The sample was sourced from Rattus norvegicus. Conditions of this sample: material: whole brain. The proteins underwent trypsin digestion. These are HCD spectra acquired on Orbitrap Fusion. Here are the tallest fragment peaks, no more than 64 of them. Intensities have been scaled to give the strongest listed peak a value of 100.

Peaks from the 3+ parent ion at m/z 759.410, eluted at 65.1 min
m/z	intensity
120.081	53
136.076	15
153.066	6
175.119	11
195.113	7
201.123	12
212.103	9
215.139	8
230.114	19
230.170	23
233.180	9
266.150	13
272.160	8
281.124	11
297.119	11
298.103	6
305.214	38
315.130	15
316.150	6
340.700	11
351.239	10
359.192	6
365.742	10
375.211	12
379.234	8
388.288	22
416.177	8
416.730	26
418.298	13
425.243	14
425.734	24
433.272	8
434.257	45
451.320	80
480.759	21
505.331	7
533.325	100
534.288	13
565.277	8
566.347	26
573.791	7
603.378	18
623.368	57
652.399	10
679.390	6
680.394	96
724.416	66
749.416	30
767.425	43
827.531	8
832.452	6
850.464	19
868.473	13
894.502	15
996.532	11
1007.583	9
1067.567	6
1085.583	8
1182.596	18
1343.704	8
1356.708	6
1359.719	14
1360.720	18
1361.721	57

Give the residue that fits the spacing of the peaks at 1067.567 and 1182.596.
Gap of 115.029 observed, consistent with residue mass 115.027 for aspartate (D).

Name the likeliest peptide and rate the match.
[TMTpro]-EVFSTQADLSGITGDK[TMTpro]
Certainty: 99%

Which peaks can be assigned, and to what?
imm(F) = 120.081, int. LS = 201.123, int. TQ-H2O = 212.103, int. IT = 215.139, int. TQ = 230.114, int. GIT = 272.160, whole tag = 305.214, int. QAD = 315.130, int. DLS = 316.150, int. SGIT = 359.192, int. TQAD = 416.177, b1 = 434.257, y1 = 451.320, a2 = 505.331, b2 = 533.325, y2 = 566.347, y3 = 623.368, a3 = 652.399, b3 = 680.394, y4 = 724.416, b4-H2O = 749.416, b4 = 767.425, b5-H2O = 850.464, b5 = 868.473, b6 = 996.532, b7 = 1067.567, b8 = 1182.596